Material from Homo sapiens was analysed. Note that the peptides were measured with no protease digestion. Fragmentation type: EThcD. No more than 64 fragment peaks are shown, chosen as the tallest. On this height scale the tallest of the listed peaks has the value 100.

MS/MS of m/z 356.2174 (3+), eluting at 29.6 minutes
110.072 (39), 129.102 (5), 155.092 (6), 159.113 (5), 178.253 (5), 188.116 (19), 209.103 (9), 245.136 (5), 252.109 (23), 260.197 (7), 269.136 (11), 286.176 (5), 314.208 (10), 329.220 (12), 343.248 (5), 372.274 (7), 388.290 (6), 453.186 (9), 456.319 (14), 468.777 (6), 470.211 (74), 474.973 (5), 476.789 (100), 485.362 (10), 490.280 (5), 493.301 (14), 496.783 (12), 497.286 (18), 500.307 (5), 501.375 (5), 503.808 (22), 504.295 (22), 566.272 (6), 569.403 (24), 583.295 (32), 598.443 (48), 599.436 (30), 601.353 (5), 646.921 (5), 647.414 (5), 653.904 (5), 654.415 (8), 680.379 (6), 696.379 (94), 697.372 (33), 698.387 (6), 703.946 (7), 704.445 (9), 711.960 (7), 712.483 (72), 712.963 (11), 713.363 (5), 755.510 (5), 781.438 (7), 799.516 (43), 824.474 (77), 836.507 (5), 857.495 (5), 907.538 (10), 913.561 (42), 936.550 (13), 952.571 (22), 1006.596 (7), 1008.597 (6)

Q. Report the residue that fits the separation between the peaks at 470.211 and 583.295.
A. Observed 113.084, residue mass 113.084, matched to leucine or isoleucine (L/I).

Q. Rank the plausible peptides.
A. {"HNSNIIKKL": "99%"}

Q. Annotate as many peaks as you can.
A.
110.072  H immonium
155.092  c1
252.109  b2
260.197  y2
269.136  c2
372.274  z3
388.290  y3
453.186  b4
470.211  c4
476.789  c8^2+
485.362  z4
501.375  y4
566.272  b5
583.295  c5
598.443  z5
696.379  c6
712.483  z6
799.516  z7
824.474  c7
913.561  z8
952.571  c8

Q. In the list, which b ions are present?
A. b2, b4 and b5.

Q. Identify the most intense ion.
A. The peak at m/z 476.789 comes from c8^2+, that is, the first 8 residues (HNSNIIKK), charge 2+.

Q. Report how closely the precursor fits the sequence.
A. The error is +0.8 ppm relative to the theoretical m/z of 356.2171.

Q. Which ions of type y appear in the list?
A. y2, y3 and y4.